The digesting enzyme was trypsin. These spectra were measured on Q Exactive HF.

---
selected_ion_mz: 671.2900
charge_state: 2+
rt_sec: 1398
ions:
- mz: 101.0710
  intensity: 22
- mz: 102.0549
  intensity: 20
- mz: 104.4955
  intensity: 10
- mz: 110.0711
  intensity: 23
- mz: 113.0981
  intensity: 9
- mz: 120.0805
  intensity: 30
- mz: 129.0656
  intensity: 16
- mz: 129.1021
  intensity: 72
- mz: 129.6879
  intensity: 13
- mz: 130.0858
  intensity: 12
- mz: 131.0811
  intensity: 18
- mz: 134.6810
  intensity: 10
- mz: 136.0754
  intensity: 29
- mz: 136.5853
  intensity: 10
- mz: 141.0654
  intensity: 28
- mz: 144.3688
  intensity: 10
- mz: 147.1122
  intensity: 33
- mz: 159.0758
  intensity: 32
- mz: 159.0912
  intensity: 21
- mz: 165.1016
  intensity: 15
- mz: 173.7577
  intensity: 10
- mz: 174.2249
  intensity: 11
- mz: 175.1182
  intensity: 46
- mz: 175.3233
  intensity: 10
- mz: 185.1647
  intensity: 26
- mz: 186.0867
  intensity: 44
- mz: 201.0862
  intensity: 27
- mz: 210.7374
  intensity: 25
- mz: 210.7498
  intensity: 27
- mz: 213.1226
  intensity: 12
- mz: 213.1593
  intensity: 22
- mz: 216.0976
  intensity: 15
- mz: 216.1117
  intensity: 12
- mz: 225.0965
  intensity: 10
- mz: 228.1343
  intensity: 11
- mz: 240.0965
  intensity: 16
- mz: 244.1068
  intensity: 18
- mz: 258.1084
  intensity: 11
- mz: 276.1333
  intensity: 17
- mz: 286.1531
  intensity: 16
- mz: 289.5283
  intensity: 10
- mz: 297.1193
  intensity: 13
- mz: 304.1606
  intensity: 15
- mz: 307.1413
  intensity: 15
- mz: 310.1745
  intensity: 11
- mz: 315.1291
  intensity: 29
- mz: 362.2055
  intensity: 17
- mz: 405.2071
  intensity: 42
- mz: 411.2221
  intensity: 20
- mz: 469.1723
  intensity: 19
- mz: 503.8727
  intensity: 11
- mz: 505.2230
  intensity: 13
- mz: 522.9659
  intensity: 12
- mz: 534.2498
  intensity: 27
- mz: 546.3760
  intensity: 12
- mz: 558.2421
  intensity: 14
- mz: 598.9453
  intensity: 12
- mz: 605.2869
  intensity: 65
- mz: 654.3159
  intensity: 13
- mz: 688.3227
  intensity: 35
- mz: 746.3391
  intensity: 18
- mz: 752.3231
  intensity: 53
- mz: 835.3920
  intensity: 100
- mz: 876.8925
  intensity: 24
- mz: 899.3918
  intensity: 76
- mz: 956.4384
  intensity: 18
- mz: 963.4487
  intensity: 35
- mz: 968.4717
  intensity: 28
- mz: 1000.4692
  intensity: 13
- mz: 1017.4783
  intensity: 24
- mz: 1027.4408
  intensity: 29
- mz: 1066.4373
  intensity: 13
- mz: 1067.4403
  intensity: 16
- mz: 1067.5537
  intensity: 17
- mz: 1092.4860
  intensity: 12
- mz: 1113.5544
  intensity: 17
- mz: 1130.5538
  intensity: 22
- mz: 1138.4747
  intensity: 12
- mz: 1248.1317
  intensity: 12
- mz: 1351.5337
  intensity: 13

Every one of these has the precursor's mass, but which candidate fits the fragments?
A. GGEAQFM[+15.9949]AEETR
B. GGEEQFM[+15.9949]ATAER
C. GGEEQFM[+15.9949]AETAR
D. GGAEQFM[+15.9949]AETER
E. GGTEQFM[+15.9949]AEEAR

Option D, GGAEQFM[+15.9949]AETER.

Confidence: 99%
Peak annotations:
| m/z | ion |
|---|---|
| 175.1182 | y1 |
| 304.1606 | y2 |
| 405.2071 | y3 |
| 534.2498 | y4 |
| 605.2869 | y5 |
| 752.3231 | y6 |
| 899.3918 | y7 |
| 1027.4408 | y8 |
| 186.0867 | b3 |
| 315.1291 | b4 |
| 286.1531 | y2-18 |
| 688.3227 | y6-64 |
| 835.3920 | y7-64 |
| 963.4487 | y8-64 |
| 505.2230 | y8-18^2 |
| 1092.4860 | y9-64 |
| 1138.4747 | y9-18 |
| 297.1193 | b4-18 |
| 240.0965 | int(GAE-18) |
| 258.1084 | int(GAE) |
| 101.0710 | immonium Q |
| 102.0549 | immonium E |
| 120.0805 | immonium F |